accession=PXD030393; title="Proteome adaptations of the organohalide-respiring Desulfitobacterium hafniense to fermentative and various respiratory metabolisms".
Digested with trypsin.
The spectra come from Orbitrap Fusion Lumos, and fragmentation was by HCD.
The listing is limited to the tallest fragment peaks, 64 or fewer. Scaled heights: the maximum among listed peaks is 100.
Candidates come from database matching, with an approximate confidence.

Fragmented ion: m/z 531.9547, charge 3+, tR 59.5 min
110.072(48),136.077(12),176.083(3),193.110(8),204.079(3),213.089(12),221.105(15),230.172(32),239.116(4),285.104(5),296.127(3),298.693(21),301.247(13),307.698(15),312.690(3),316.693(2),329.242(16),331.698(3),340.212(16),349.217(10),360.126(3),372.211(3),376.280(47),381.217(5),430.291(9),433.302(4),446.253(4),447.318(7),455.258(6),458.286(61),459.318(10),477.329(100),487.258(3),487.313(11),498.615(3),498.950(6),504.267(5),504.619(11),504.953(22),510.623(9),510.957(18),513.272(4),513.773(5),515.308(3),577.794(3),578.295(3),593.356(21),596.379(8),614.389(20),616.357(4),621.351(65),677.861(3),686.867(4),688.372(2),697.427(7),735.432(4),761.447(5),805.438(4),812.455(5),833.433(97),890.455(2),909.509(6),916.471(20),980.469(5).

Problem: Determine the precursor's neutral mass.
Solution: Using (m/z − 1.00728) × 3, the mass is 1592.842 Da.

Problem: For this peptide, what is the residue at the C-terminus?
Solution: K (lysine).

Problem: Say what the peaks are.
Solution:
| m/z | ion |
|---|---|
| 376.280 | y1+ +K[+229.1629] |
| 477.329 | y2+ +T |
| 614.389 | y3+ +H |
| 307.698 | y3++ |
| 381.217 | y4++ +M[+15.9949] |
| 487.258 | y6++ +PD |
| 329.242 | b1+ +[+229.1629]-V |
| 458.286 | b2+ +E |
| 621.351 | b3+ +Y |
| 833.433 | b5+ +PD |
| 980.469 | b6+ +M[+15.9949] |
| 459.318 | y2-H2O+ |
| 596.379 | y3-H2O+ |
| 298.693 | y3-H2O++ |
| 697.427 | y4-CH4SO+ |
| 349.217 | y4-CH4SO++ |
| 372.211 | y4-H2O++ |
| 812.455 | y5-CH4SO+ |
| 909.509 | y6-CH4SO+ |
| 455.258 | y6-CH4SO++ |
| 916.471 | b6-CH4SO+ |
| 301.247 | a1+ |
| 430.291 | a2+ |
| 593.356 | a3+ |
| 805.438 | a5+ |
| 510.623 | parent-CH4SO+++ |
| 213.089 | PD internal |
| 221.105 | HT-H2O internal |
| 239.116 | HT internal |
| 285.104 | M[+15.9949]H internal |
| 360.126 | PDM[+15.9949] internal |
| 110.072 | imm. H |
| 136.077 | imm. Y |
| 230.172 | whole tag |

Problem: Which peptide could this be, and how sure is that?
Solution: [+229.1629]-VEYPDM[+15.9949]HTK[+229.1629] (prob. 0.99)

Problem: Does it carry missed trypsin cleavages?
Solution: The peptide contains none.

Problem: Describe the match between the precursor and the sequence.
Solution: Theory gives m/z 531.9498; the error is then +9.3 ppm.